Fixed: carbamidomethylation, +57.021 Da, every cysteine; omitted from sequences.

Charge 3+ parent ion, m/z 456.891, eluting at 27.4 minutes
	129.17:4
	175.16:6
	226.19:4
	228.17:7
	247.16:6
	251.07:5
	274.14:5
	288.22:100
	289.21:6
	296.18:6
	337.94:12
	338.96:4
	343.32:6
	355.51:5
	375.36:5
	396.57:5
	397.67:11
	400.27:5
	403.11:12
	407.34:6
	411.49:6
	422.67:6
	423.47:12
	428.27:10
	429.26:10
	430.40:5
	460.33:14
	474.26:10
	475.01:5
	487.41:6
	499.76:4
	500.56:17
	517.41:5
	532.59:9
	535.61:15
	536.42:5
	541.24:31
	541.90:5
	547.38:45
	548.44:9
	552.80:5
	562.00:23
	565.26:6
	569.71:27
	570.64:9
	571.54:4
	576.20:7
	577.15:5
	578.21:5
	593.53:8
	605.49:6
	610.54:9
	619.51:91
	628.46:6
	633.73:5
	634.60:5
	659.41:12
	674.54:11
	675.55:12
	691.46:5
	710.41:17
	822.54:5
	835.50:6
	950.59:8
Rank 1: MDKVGQYSGDLR
Conf.: very high, 99%
Modifications: none
Intensity explained: 51%
Measured neutral mass: 1367.651 Da
Fragment ions: y1 = 175.16, b2 = 247.16, y2 = 288.22, y4 = 460.33, b4 = 474.26, b10^2+ = 541.24, y5 = 547.38, y5 iso1 = 548.44, y10^2+ = 562.00, y11-H2O^2+ = 610.54, y11^2+ = 619.51, b6 = 659.41, y6 = 710.41, b7 = 822.54

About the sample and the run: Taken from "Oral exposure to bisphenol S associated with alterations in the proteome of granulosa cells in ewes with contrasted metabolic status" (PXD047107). Species: Ovis aries. The sample: strain: Ile-de-France; material: granulosa cells from preovulatory follicles; fraction: gel band 1. The peptides come from proteins digested with trypsin. What were the spectra measured on? LTQ Orbitrap Velos. Expect fragment mass errors of up to 0.5 m/z.